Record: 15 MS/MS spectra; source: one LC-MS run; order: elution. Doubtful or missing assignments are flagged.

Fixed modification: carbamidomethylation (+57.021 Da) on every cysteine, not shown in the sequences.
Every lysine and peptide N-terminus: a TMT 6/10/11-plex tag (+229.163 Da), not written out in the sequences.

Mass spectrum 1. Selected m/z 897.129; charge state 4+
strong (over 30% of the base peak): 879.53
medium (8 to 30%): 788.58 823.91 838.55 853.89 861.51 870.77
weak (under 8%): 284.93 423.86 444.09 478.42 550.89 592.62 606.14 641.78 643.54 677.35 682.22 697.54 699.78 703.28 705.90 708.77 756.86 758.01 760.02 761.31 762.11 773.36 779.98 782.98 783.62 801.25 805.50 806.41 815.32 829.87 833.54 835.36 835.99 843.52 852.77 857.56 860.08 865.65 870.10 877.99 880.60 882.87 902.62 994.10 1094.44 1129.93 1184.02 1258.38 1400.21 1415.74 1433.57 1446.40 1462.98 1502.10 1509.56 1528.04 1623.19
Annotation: none
Putative peptide: unknown
Observed mass: 3584.487 Da

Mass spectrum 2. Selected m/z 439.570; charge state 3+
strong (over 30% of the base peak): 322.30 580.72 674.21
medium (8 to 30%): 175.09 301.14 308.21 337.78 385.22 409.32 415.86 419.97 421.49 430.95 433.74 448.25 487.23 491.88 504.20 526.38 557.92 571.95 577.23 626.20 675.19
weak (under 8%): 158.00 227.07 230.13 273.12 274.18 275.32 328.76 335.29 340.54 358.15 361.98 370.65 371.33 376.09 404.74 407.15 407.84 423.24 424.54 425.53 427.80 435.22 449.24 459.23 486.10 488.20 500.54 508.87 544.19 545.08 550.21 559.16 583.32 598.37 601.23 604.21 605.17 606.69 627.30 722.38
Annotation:
  175.09 y1 +R
  448.25 y3 +LC
  577.23 y4 +E
  674.21 y5 +P
  337.78 y5 2+
  415.86 y6 2+ +R
  301.14 b1 +A
  358.15 b2 +G
  487.23 b3 +E
  322.30 b4 2+ +R
  370.65 b5 2+ +P
  435.22 b6 2+ +E
  491.88 b7 2+ +L
  571.95 b8 2+ +C
  722.38 b5-H2O
  459.23 a3
  433.74 prec-H2O 3+
  449.24 y3 isotope
  488.20 b3 isotope
  675.19 y5 isotope
Putative peptide: AGERPELCR [confident, 98%]
Mods: only the fixed ones; Monoisotopic mass: 1315.6870 Da; Observed mass: 1315.688 Da

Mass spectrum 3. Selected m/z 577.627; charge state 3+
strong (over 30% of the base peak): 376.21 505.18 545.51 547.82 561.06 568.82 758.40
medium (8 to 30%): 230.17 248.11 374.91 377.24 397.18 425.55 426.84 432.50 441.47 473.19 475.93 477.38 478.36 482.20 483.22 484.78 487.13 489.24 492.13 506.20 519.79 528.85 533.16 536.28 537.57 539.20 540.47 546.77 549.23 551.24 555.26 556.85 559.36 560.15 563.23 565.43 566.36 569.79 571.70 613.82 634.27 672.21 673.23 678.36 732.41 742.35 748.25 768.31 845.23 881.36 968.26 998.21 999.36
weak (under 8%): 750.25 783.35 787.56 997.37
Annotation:
  376.21 y1 +K
  505.18 y2 +E
  634.27 y3 +E
  482.20 y6 2+ +LSE
  768.31 b4
  881.36 b5 +L
  441.47 b5 2+
  968.26 b6 +S
  484.78 b6 2+
  549.23 b7 2+ +E
  613.82 b8 2+ +E
  678.36 b9 2+ +E
  750.25 b4-H2O
  571.70 prec-H2O 3+
  377.24 y1 isotope
  506.20 y2 isotope
Putative peptide: YCQSLSEEEK [fairly confident, 90%]
Mods: only the fixed ones; Monoisotopic mass: 1729.8598 Da; Observed mass: 1729.859 Da

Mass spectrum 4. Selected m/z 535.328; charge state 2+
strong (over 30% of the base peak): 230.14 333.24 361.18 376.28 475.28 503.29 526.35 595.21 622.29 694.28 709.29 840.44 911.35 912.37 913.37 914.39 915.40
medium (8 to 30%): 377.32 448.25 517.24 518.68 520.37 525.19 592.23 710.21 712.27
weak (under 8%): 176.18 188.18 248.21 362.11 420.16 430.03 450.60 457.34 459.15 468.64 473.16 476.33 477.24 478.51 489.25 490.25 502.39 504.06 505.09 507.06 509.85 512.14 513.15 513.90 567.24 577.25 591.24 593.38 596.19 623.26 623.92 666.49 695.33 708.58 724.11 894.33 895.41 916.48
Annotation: none
Putative peptide: none found
Observed mass: 1068.641 Da

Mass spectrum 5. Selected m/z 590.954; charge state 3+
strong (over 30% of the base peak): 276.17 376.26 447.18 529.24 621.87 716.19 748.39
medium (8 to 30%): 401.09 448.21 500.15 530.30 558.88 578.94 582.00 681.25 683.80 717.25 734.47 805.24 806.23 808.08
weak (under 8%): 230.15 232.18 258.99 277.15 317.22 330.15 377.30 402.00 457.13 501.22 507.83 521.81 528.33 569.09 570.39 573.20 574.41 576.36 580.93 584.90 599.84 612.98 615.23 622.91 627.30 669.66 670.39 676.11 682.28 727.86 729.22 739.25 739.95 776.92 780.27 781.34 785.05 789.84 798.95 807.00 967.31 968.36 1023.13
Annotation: none
Putative peptide: none found
Observed mass: 1769.840 Da

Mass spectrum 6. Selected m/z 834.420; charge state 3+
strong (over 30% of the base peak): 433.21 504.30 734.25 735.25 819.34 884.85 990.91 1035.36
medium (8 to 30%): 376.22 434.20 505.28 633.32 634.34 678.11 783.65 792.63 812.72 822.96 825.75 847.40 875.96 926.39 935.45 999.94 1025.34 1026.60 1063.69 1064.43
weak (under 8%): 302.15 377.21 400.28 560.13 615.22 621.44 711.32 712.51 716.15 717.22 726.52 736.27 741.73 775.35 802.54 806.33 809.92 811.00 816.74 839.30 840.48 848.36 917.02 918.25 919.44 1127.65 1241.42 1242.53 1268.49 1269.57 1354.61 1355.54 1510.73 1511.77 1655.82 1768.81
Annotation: none
Putative peptide: no reliable match
Observed mass: 2500.238 Da

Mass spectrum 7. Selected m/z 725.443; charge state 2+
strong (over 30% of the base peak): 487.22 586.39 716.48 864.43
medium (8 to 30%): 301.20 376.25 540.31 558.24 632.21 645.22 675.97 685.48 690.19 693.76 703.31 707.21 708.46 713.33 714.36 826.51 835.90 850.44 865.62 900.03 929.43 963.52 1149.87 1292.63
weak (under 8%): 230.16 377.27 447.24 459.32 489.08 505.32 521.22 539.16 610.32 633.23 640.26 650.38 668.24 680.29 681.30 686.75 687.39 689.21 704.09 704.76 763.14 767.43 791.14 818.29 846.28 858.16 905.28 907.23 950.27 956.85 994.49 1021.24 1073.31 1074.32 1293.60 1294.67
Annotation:
  767.43 y7
  864.43 y8 +P
  963.52 y9 +V
  1149.87 y10 +W
  301.20 b1 +A
  487.22 b2 +W
  586.39 b3 +V
  994.49 b7
  539.16 y5-H2O
  540.31 y5-NH3
  459.32 a2
  558.24 a3
  716.48 prec-H2O 2+
  865.62 y8 isotope
Putative peptide: AWVPPLTPALR [leaning, 75%]
Observed mass: 1448.871 Da

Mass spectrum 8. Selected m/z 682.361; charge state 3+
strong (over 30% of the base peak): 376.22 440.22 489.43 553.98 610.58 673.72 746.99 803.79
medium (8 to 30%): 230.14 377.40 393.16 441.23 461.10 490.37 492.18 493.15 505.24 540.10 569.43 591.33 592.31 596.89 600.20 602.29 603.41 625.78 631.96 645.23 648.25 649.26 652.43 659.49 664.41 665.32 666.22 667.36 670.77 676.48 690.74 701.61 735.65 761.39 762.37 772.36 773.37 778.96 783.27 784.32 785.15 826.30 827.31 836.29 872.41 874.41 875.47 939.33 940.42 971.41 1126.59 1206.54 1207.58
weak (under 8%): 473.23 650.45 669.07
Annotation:
  440.22 y4
  666.22 y6 +II
  826.30 y7 +C
  939.33 y8 +L
  631.96 y11 2+ +HGE
  783.27 b4
  489.43 b6 2+ +HG
  553.98 b7 2+ +E
  610.58 b8 2+ +L
  690.74 b9 2+ +C
  746.99 b10 2+ +I
  803.79 b11 2+ +I
  648.25 y6-H2O
  649.26 y6-NH3
  676.48 prec-H2O 3+
  441.23 y4 isotope
  650.45 y6-NH3 isotope
Putative peptide: VFFCHGELCIIPAPR [fairly confident, 85%]
Mods: only the fixed ones; Monoisotopic mass: 2044.0589 Da; Observed mass: 2044.061 Da

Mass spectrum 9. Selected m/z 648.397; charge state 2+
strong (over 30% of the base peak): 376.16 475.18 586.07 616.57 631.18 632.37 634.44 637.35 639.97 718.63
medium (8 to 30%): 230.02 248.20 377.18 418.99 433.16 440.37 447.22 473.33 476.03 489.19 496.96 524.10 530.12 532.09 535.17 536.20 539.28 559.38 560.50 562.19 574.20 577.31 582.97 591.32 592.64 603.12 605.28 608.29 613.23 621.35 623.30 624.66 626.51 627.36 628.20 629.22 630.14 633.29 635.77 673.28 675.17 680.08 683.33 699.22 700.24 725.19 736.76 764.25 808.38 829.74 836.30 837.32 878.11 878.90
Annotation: none
Putative peptide: no peptide assigned
Observed mass: 1294.779 Da

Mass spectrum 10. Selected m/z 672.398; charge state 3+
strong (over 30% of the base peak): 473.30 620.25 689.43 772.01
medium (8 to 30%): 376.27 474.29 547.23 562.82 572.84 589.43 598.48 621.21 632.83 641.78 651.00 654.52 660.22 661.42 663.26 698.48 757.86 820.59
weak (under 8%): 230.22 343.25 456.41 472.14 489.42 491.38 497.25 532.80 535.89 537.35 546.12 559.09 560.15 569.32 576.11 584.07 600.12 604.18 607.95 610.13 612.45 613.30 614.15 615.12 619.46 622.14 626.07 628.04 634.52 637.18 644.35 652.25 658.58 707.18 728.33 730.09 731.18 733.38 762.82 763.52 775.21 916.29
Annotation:
  376.27 y1 +K
  473.30 y2 +P
  620.25 y3 +F
  733.38 y4 +L
  343.25 b1 +I
  763.52 b5
  497.25 b7 2+ +TE
  562.82 b8 2+ +M
  598.48 b9 2+ +A
  641.78 b10 2+ +S
  698.48 b11 2+ +L
  772.01 b12 2+ +F
  589.43 b9-H2O 2+
  632.83 b10-H2O 2+
  689.43 b11-H2O 2+
  820.59 y5 or b13 2+
  474.29 y2 isotope
  621.21 y3 isotope
Putative peptide: IHLAVTEMASLFPK [fairly confident, 95%]
Mods: only the fixed ones; Monoisotopic mass: 2014.1691 Da; Observed mass: 2014.172 Da

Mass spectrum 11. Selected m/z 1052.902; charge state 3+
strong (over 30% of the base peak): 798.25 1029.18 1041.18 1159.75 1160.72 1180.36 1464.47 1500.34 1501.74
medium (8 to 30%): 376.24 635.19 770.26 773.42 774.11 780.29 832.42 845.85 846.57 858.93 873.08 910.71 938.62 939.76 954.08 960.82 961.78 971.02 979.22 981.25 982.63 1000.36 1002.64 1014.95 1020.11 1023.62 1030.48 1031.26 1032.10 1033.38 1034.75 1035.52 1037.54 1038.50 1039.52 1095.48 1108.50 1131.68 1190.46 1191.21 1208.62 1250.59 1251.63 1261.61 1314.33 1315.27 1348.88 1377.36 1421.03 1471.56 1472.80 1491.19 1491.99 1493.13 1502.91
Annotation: none
Putative peptide: no reliable match
Observed mass: 3155.684 Da

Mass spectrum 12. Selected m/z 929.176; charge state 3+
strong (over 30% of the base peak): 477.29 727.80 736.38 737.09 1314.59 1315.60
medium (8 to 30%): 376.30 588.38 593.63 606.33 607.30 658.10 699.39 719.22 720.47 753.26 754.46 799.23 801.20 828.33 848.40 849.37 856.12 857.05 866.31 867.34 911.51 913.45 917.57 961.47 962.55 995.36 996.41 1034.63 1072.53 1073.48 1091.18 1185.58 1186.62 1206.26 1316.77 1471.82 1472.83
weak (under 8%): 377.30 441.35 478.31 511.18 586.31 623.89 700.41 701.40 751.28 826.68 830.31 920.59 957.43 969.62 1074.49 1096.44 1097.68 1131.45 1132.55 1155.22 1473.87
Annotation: none
Putative peptide: no peptide assigned
Observed mass: 2784.506 Da

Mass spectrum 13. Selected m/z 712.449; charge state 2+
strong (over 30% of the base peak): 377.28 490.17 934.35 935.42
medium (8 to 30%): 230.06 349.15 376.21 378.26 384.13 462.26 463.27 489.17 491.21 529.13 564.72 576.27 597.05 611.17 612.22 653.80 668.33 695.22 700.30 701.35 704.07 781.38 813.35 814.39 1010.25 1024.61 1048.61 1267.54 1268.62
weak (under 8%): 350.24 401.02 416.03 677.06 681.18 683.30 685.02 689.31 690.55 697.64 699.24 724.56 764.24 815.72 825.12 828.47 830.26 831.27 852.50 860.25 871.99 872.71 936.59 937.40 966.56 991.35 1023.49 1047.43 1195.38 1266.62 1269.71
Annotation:
  401.02 y3 +PER
  611.17 y5 +PI
  934.35 y8 +PLI
  1047.43 y9 +I
  377.28 b1 +F
  490.17 b2 +I
  700.30 b4 +PL
  813.35 b5 +I
  1023.49 b7 +PI
  384.13 y3-NH3
  683.30 b4-NH3
  349.15 a1
  462.26 a2
  378.26 b1 isotope
  491.21 b2 isotope
Putative peptide: FIPLIPIPER [tentative, 45%]
Observed mass: 1422.883 Da

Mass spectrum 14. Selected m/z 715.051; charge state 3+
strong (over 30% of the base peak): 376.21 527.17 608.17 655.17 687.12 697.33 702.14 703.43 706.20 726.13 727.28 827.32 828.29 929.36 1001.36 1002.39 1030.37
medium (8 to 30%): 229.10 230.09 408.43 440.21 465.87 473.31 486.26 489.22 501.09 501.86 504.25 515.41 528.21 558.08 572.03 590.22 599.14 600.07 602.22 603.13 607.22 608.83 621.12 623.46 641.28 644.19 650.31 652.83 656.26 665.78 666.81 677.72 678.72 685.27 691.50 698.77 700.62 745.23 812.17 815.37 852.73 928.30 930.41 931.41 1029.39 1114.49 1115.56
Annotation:
  440.21 y3 +HQR
  527.17 y4 +S
  655.17 y5 +Q
  726.13 y6 +A
  827.32 y7 +T
  928.30 y8 +T
  1029.39 y9 +T
  515.41 y9 2+
  607.22 y11 2+ +AI
  603.13 b3 +IME
  702.14 b4 +V
  815.37 b5 +I
  1001.36 b7 +DA
  1114.49 b8 +I
  608.17 b9 2+ +T
  745.23 b12 2+ +TTA
  1115.56 b8 isotope
Putative peptide: IMEVIDAITTTAQSHQR [confident, 99%]
Mods: only the fixed ones; Monoisotopic mass: 2142.1306 Da; Observed mass: 2142.131 Da

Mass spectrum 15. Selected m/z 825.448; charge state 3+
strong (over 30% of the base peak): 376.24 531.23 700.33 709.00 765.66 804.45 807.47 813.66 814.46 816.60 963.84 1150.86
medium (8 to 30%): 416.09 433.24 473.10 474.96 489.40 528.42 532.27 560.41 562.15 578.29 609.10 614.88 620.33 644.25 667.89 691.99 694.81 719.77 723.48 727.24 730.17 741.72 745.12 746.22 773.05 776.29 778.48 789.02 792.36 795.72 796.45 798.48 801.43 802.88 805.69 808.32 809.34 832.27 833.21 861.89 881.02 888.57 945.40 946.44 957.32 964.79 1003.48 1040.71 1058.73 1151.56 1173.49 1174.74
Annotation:
  416.09 y3 +QLR
  531.23 y4 +D
  644.25 y5 +L
  832.27 y7 +ST
  945.40 y8 +L
  801.43 b6
  1173.49 b10
  709.00 b12 2+ +GW
  765.66 b13 2+ +I
  1150.86 b20 2+
  532.27 y4 isotope
Putative peptide: ILACGGDGTVGWILSTLDQLR [fairly confident, 90%]
Mods: only the fixed ones; Monoisotopic mass: 2473.3202 Da; Observed mass: 2473.322 Da

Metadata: The sample under study is from Homo sapiens. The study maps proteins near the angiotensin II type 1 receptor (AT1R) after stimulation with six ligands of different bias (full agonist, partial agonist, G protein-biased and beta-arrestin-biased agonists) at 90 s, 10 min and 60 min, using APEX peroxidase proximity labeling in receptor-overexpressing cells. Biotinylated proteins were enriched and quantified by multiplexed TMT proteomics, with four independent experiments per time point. The sample: material: cells (streptavidin-enriched proximity-labeled proteins); genotype: doxycycline-inducible AT1R-APEX overexpression; extract: biotin-streptavidin enrichment; method: TMT multiplexed labeling, Orbitrap. Proteins were digested with trypsin. Method used for fragmentation: CID. Low-resolution MS/MS; allow 0.5 m/z on fragment masses.